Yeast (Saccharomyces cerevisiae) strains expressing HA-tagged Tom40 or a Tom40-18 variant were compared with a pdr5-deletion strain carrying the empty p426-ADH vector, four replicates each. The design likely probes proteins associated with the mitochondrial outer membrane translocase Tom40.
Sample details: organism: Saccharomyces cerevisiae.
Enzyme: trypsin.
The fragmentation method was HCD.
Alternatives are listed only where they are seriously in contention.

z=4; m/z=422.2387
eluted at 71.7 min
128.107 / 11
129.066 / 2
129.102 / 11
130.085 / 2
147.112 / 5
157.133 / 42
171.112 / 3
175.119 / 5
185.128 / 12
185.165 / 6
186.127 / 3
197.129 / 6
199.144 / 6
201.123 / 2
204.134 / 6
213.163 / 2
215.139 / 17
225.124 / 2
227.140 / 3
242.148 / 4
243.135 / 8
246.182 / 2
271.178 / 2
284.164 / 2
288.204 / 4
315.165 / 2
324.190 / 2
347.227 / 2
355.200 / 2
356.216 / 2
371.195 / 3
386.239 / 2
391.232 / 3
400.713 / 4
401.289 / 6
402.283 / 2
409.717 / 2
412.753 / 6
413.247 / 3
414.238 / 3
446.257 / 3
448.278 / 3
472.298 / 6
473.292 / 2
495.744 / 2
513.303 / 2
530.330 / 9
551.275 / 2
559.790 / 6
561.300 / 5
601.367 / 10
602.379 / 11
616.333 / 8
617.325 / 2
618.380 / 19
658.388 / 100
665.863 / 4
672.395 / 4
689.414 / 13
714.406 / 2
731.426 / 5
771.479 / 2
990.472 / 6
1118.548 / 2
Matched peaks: 215.139 = a2, 129.102 = y1-H2O, 616.333 = y11^2, 243.135 = b2, 559.790 = y10^2, 204.134 = y2, 990.472 = y9, 147.112 = y1, 665.863 = y12^2, 400.713 = y7-H2O^2, 414.238 = b11^3, 446.257 = y4, 130.085 = y1-NH3, 495.744 = y9^2, 409.717 = y7^2, 551.275 = y10-NH3^2, 315.165 = y3-H2O, 356.216 = b3, 1118.548 = y10, 225.124 = b2-H2O
Top hit: LEIVLKGDEKDLEGK
Assignment confidence: 0.99
PTMs: none; Chemical formula: C74H128N18O26; Theoretical neutral mass: 1684.9247 Da; Precursor error: +0.6 ppm; Intensity explained: 22%; Bond coverage: 9 of 14; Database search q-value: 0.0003; Observed mass: 1684.926 Da; Order not shown by the fragments: L1-E2, G7-D8, E9-D11, L12-E13